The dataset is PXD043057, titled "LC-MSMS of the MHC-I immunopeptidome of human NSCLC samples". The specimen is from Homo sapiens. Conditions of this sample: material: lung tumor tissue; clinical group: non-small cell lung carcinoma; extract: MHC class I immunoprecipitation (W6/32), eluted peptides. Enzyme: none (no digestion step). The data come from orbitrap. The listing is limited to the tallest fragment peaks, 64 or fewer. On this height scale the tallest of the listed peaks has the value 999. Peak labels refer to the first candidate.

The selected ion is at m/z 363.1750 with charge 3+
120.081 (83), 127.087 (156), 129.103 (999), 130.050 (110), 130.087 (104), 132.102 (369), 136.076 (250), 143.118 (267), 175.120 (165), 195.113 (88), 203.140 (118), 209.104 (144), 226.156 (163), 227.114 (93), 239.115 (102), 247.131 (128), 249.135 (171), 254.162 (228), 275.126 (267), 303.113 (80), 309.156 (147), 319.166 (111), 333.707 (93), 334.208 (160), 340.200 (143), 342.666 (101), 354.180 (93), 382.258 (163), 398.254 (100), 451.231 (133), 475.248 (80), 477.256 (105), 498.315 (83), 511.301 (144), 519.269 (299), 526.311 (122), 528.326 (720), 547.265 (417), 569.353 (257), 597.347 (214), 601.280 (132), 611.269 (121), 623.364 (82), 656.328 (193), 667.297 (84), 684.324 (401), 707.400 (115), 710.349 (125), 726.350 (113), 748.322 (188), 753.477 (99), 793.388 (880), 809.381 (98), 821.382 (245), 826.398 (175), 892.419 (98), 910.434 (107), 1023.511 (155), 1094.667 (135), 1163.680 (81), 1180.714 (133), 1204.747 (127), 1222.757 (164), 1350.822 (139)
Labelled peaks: 132.102 (y1 +L), 203.140 (y2 +A), 340.200 (y3 +H), 477.256 (y4 +H), 611.269 (b5), 748.322 (b6 +H), 826.398 (y7-NH3), 309.156 (b3-CH4SO), 547.265 (b5-CH4SO), 684.324 (b6-CH4SO), 821.382 (b7-CH4SO), 892.419 (b8-CH4SO)
Rank 1: M[+15.9949]PQTHHHAL
Match confidence: 0.90
Modified residues: oxidation on M1
Elemental formula: C46H70N16O13S
Monoisotopic mass: 1086.5029 Da
Error: +0.3 ppm
Share of listed intensity explained: 21%
Bonds covered: 4 of 8
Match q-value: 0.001
Protein match: HEAT repeat-containing protein 1 (HEATR1, Q9H583)
Location: 1297-1305
Species: Homo sapiens
Precursor neutral mass: 1086.503 Da